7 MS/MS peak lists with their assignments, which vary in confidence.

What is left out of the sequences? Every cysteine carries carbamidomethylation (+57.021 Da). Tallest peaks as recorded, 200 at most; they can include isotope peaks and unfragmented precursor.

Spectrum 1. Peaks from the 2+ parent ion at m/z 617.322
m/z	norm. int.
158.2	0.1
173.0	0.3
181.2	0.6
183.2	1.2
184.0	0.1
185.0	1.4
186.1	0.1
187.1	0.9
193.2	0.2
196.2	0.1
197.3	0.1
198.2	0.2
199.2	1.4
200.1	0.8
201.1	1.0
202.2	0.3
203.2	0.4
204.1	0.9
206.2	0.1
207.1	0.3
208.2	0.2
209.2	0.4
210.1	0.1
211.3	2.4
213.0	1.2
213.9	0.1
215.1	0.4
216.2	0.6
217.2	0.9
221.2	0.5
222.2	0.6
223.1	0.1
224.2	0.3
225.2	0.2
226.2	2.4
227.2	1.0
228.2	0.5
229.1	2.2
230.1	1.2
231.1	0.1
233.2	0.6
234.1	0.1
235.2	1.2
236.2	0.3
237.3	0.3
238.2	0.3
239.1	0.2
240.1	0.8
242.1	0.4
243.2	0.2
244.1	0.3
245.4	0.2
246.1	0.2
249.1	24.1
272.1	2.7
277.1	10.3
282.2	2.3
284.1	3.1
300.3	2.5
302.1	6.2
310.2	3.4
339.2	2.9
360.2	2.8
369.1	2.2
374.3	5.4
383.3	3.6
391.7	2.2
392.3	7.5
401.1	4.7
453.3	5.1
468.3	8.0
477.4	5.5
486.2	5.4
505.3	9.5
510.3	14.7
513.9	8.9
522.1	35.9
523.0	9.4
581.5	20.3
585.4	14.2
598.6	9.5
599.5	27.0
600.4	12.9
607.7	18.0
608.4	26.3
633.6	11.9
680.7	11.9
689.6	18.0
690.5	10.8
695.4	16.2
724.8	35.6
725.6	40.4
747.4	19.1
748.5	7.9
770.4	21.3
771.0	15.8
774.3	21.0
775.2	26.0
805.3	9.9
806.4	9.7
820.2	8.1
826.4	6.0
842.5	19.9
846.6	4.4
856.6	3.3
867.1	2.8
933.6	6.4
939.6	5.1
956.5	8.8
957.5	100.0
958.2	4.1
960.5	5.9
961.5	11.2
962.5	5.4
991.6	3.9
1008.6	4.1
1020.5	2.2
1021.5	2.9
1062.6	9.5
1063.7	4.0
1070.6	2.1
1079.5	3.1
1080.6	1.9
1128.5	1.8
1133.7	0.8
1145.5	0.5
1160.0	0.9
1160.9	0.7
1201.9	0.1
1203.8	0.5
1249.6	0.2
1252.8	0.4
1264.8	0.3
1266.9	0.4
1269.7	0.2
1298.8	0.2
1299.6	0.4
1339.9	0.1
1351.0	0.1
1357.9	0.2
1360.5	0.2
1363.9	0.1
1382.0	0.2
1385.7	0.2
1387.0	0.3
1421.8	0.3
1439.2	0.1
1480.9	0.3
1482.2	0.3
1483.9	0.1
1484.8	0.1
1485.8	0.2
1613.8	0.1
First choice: YIDFNAGNIAK[Label:13C(6)15N(2)] (almost certain, 99%)
Intensity explained: 32%
Residues the ladder does not order: none
Peak annotations:
* 226.2 = y2 +AK[Label:13C(6)15N(2)]
* 339.2 = y3 +I
* 453.3 = y4 +N
* 510.3 = y5 +G
* 581.5 = y6 +A
* 695.4 = y7 +N
* 842.5 = y8 +F
* 957.5 = y9 +D
* 1070.6 = y10 +I
* 277.1 = b2 +YI
* 392.3 = b3 +D
* 1008.6 = b9
* 1079.5 = b10 +A
* 939.6 = y9-H2O
* 374.3 = b3-H2O
* 991.6 = b9-NH3
* 249.1 = a2
* 608.4 = prec-H2O^2+
* 1080.6 = b10 isotope

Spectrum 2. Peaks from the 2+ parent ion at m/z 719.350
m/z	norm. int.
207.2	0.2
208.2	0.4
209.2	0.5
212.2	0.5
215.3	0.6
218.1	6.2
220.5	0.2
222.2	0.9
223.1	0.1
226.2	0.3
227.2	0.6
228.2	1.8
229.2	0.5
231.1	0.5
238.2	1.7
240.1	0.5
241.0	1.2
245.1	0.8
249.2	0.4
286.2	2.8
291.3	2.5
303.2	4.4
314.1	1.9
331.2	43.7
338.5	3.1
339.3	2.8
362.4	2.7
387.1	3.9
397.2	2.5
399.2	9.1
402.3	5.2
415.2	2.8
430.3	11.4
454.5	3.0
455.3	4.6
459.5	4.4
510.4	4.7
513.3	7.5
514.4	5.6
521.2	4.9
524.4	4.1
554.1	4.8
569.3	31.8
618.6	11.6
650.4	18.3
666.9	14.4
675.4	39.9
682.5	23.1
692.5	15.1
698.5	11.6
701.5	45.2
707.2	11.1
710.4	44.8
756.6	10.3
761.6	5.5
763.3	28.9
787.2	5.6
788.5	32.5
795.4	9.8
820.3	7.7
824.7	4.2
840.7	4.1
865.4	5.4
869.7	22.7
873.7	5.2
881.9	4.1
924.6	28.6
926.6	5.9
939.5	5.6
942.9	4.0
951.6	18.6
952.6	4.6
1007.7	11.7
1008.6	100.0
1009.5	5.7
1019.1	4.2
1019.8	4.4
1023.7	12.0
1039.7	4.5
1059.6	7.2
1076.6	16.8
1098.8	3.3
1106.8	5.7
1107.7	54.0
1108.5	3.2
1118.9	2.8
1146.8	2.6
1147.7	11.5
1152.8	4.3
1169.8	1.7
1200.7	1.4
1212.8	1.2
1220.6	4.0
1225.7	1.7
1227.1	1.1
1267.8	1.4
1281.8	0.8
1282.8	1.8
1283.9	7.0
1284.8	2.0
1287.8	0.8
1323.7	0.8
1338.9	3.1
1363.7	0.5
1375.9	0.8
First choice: CGIVGYIGYDNAK[Label:13C(6)15N(2)] (almost certain, 99%)
Intensity explained: 48%
Residues the ladder does not order: C1-G2, D10-K13
Peak annotations:
* 455.3 = y4
* 618.6 = y5 +Y
* 675.4 = y6 +G
* 338.5 = y6^2+
* 788.5 = y7 +I
* 951.6 = y8 +Y
* 1008.6 = y9 +G
* 1107.7 = y10 +V
* 218.1 = b2 +CG
* 331.2 = b3 +I
* 430.3 = b4 +V
* 650.4 = b6 +GY
* 763.3 = b7 +I
* 303.2 = a3
* 402.3 = a4
* 459.5 = a5
* 710.4 = prec-H2O^2+
* 952.6 = y8 isotope
* 1009.5 = y9 isotope
* 1108.5 = y10 isotope

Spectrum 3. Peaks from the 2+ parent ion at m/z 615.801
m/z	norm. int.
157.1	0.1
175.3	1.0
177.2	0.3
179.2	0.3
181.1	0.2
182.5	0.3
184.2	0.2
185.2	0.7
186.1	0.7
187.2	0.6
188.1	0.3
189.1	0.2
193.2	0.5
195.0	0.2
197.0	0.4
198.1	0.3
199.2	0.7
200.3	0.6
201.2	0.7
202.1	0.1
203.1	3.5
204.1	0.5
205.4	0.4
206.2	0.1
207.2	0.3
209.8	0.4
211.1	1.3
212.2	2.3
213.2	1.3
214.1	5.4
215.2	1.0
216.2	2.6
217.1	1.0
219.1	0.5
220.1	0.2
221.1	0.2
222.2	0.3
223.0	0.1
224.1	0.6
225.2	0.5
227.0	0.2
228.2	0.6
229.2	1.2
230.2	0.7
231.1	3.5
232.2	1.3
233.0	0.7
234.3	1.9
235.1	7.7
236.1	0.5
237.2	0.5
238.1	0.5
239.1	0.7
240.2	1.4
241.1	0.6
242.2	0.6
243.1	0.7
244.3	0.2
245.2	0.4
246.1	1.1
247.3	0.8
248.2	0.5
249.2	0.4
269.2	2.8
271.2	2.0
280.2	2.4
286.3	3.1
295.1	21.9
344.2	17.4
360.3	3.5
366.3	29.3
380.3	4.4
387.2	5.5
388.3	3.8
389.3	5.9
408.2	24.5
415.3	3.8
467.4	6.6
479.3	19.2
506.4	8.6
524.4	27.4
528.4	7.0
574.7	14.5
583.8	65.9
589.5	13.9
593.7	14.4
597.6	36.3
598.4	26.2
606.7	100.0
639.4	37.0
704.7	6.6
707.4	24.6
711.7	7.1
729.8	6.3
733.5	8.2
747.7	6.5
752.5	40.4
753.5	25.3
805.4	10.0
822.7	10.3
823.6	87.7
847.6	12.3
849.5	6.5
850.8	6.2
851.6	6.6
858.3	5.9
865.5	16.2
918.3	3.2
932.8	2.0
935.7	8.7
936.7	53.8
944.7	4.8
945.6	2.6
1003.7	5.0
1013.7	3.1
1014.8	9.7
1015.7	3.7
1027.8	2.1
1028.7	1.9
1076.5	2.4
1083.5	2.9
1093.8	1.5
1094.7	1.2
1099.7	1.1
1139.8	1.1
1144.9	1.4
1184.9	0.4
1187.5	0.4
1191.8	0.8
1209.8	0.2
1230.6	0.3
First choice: M[Oxidation]MISLDGTPNK[Label:13C(6)15N(2)] (more likely than not, 80%); alternatively MM[Oxidation]ISLDGTPNK[Label:13C(6)15N(2)] (less likely, 20%)
Peak annotations, taking the likeliest candidate:
* 269.2 = y2 +NK[Label:13C(6)15N(2)]
* 366.3 = y3 +P
* 467.4 = y4 +T
* 524.4 = y5 +G
* 639.4 = y6 +D
* 752.5 = y7 +L
* 1083.5 = y10 +MIS
* 479.3 = b4
* 707.4 = b6 +LD
* 865.5 = b8 +GT
* 1076.5 = b10 +PN
* 506.4 = y5-H2O
* 847.6 = b8-H2O
* 606.7 = prec-H2O^2+
* 753.5 = y7 isotope

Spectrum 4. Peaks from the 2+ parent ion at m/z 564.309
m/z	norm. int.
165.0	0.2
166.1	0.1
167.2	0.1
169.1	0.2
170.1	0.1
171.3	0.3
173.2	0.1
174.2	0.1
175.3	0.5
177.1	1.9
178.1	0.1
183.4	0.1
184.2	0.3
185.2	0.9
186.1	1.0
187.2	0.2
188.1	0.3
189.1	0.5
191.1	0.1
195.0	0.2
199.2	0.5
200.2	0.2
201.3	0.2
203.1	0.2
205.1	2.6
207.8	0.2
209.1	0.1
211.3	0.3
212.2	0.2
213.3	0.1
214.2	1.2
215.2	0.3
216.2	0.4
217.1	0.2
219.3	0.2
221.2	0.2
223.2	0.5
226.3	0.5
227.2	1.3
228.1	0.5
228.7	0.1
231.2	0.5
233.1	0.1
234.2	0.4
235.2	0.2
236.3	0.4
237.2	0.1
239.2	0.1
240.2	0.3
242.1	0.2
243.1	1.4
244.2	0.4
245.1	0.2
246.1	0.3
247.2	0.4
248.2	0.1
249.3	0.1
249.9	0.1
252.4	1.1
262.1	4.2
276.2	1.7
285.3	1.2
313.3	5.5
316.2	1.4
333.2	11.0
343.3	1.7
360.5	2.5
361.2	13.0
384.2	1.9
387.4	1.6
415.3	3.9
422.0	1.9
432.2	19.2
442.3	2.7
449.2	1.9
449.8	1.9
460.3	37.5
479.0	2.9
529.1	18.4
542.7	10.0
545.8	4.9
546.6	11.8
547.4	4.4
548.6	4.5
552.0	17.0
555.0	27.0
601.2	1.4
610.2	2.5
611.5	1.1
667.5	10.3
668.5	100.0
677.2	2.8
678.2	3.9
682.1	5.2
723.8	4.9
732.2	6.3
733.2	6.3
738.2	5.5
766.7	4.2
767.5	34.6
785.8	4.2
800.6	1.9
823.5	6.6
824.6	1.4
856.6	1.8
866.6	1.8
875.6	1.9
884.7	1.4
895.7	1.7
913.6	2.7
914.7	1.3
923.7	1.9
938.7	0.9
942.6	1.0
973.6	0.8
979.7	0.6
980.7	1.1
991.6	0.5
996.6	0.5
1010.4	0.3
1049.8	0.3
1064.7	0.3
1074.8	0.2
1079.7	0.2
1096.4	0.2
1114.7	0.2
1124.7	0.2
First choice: FGGVVPEVASR[Label:13C(6)15N(4)] (almost certain, 99%)
Intensity explained: 48%
Residues the ladder does not order: F1-G2, P6-R11
Peak annotations:
* 668.5 = y6
* 767.5 = y7 +V
* 205.1 = b2 +FG
* 262.1 = b3 +G
* 361.2 = b4 +V
* 460.3 = b5 +V
* 333.2 = a4
* 432.2 = a5

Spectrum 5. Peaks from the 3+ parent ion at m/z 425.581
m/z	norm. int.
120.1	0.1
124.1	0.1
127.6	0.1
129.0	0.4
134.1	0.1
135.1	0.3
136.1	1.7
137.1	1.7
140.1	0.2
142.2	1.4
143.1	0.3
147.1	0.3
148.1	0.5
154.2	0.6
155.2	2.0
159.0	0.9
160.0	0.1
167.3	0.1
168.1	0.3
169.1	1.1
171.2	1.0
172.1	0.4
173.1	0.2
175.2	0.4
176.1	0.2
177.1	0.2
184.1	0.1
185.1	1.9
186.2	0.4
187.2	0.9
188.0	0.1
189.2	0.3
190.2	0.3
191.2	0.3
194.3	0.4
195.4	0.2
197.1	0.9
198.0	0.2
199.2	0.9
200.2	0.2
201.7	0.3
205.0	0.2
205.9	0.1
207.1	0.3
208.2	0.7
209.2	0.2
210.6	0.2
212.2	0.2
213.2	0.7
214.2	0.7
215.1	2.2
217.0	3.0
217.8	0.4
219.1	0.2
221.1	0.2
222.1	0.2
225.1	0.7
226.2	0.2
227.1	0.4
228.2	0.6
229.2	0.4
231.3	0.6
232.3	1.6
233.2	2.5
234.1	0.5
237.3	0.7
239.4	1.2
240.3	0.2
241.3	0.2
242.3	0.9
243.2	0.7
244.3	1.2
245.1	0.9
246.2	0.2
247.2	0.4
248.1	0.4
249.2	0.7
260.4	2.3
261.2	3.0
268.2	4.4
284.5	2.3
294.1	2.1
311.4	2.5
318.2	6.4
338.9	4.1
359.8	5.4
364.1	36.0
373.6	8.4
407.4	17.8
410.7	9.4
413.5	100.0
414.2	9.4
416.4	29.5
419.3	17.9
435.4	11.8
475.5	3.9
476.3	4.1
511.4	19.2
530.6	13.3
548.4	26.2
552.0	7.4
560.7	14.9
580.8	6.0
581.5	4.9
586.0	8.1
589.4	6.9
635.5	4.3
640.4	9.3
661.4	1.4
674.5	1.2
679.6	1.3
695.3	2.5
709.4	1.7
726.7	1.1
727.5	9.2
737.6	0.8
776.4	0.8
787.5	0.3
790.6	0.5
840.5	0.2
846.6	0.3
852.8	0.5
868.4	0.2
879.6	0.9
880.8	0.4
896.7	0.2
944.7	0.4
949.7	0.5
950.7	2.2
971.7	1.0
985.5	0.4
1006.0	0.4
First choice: K[Label:13C(6)15N(2)]AVAGLSEDQLK[Label:13C(6)15N(2)] (almost certain, 99%)
Intensity explained: 36%
Residues the ladder does not order: K1-G5, D9-Q10
Peak annotations:
* 155.2 = y1 +K[Label:13C(6)15N(2)]
* 268.2 = y2 +L
* 511.4 = y4 +DQ
* 640.4 = y5 +E
* 727.5 = y6 +S
* 364.1 = y6^2+
* 435.4 = b5
* 548.4 = b6 +L
* 635.5 = b7 +S
* 318.2 = b7^2+
* 950.7 = y9-H2O
* 552.0 = b11-H2O^2+
* 407.4 = a5
* 560.7 = b11^2+ or y11-H2O^2+

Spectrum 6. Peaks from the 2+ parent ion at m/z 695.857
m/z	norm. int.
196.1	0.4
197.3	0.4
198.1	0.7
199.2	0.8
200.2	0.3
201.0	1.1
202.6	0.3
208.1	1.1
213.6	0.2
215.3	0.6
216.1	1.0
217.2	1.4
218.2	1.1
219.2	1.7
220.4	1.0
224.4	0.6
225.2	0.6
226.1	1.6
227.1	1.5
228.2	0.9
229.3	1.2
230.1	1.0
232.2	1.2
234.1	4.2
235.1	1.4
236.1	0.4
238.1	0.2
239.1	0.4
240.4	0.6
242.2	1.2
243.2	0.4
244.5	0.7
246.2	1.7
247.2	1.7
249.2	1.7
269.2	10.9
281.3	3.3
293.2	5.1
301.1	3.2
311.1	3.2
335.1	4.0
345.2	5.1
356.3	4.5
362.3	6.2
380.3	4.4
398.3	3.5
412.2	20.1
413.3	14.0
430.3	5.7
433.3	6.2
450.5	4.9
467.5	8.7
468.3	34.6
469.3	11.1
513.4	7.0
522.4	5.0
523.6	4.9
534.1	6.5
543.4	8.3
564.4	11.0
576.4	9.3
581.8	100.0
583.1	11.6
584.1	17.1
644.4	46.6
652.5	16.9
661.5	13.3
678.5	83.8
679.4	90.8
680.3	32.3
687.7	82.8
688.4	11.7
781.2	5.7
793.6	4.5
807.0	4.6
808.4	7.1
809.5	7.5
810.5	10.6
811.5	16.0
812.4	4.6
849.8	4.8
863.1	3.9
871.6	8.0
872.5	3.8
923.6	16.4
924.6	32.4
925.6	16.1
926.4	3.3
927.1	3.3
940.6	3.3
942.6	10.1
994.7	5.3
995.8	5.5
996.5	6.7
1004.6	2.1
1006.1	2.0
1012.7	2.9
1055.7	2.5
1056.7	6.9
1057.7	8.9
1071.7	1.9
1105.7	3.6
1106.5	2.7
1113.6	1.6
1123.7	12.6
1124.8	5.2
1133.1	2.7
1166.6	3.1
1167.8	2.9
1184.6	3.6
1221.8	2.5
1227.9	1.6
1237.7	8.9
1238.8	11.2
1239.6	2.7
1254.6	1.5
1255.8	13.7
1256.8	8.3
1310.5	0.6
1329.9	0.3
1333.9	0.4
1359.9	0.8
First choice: K[Label:13C(6)15N(2)]AQNMINDAQNK[Label:13C(6)15N(2)] (almost certain, 99%)
Intensity explained: 31%
Residues the ladder does not order: K1-Q3, N4-M5, I6-N7, A9-Q10, N11-K12
Peak annotations:
* 269.2 = y2 +NK[Label:13C(6)15N(2)]
* 468.3 = y4 +AQ
* 810.5 = y7 +IND
* 1055.7 = y9 +NM
* 808.4 = b7
* 923.6 = b8 +D
* 380.3 = y3-NH3
* 679.4 = y6-H2O
* 1166.6 = y10-NH3
* 433.3 = b4-NH3
* 564.4 = b5-NH3
* 1105.7 = b10-NH3
* 687.7 = prec-NH3^2+
* 469.3 = y4 isotope
* 680.3 = y6-H2O isotope
* 1106.5 = b10-NH3 isotope

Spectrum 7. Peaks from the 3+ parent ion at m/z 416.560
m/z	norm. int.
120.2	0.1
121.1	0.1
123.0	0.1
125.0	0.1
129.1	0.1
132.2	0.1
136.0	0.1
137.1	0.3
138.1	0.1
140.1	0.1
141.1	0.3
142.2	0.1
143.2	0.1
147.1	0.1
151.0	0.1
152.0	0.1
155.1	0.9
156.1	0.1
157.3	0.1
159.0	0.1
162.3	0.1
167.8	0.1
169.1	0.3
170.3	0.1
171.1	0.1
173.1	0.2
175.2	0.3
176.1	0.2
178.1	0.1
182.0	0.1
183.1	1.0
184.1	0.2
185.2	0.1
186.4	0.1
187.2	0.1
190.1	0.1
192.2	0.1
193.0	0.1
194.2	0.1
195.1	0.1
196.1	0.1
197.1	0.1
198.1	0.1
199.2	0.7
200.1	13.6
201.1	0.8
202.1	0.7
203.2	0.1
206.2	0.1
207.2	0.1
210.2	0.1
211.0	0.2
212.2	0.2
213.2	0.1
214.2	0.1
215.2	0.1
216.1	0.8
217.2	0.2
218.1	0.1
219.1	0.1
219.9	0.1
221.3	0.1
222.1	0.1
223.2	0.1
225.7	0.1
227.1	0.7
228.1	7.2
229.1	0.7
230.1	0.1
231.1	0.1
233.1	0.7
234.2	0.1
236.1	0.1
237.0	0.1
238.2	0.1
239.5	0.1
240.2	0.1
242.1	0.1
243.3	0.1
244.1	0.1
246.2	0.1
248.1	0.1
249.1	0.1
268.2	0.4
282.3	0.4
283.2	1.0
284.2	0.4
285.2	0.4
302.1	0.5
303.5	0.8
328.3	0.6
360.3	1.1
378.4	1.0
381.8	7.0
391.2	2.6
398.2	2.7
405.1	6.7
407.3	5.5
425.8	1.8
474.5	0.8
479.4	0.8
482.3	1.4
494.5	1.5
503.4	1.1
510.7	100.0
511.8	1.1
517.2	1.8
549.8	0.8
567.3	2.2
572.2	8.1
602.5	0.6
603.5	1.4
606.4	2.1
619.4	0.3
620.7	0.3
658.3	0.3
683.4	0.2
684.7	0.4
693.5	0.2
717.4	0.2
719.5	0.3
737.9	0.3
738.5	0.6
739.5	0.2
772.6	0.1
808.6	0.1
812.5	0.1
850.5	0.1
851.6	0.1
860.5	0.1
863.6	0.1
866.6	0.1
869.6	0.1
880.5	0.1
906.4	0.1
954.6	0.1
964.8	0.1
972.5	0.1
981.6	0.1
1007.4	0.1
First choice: NIGIMAHIDAGK[Label:13C(6)15N(2)] (almost certain, 99%)
Intensity explained: 67%
Residues the ladder does not order: G3-K12
Peak annotations:
* 510.7 = y10^2+
* 567.3 = y11^2+ +I
* 228.1 = b2 +NI
* 572.2 = a6
* 200.1 = a2 or y4^2+

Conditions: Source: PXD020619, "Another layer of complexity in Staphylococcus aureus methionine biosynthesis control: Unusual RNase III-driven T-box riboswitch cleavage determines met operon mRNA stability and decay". Sample: Staphylococcus aureus subsp. aureus str. Newman. For digestion, trypsin was used. Low-resolution MS/MS; allow 0.5 m/z on fragment masses.